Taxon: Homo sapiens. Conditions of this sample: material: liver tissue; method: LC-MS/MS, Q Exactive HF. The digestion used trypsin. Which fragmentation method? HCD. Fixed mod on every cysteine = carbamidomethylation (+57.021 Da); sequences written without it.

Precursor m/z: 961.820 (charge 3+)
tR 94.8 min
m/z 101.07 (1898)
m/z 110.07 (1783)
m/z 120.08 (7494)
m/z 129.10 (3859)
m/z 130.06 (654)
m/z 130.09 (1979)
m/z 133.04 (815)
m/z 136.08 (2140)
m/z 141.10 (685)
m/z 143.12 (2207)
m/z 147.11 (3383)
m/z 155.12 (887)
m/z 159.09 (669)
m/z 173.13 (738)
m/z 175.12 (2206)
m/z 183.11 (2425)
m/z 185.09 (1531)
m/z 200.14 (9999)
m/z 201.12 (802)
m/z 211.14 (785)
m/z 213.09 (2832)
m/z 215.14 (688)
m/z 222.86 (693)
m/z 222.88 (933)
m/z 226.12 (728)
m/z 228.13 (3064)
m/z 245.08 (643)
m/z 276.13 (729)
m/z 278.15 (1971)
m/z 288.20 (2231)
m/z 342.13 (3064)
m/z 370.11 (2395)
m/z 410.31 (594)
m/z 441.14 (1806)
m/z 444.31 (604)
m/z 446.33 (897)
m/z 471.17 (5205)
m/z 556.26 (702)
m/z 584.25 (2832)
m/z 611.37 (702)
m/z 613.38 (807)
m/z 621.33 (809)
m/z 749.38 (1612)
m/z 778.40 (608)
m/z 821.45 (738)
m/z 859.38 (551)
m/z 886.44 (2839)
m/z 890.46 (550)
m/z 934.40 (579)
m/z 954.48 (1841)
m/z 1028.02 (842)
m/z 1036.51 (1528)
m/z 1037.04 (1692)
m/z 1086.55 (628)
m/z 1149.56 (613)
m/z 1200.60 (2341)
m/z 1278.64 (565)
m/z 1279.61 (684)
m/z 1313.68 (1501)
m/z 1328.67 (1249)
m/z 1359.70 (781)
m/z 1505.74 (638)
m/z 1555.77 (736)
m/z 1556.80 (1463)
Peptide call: NLPDEEIFQQLNQLNSLHQETIMK picked at isotope +1 - good, 90%
Mods: none | Elemental formula: C125H200N34O42S | Bond coverage: 11 of 23 | Organism: Homo sapiens | Neutral mass: 2882.438 Da (M+1 peak) | Order taken from the database: N1-L2, D4-L11, N12-Q13, S16-L17, E20-I22
Peak labels: 101.07 -> imm(Q), 110.07 -> imm(H), 120.08 -> imm(F), 129.10 -> y1-H2O, 130.09 -> y1-NH3, 147.11 -> y1, 173.13 -> SL-CO internal, 183.11 -> SL-H2O internal, 185.09 -> PD-CO internal, 200.14 -> a2, 201.12 -> SL internal, 211.14 -> LP internal, 213.09 -> PD internal, 215.14 -> TI internal, 228.13 -> b2, 245.08 -> DE internal, 276.13 -> FQ internal, 278.15 -> y2, 342.13 -> PDE internal, 471.17 -> PDEE internal, 584.25 -> PDEEI internal, 621.33 -> y5, 749.38 -> y6, 778.40 -> y13^2, 886.44 -> y7, 890.46 -> y15-NH3^2, 954.48 -> y16-NH3^2, 1028.02 -> y17-NH3^2, 1086.55 -> y9, 1200.60 -> y10, 1279.61 -> y21^2, 1313.68 -> y11, 1555.77 -> y13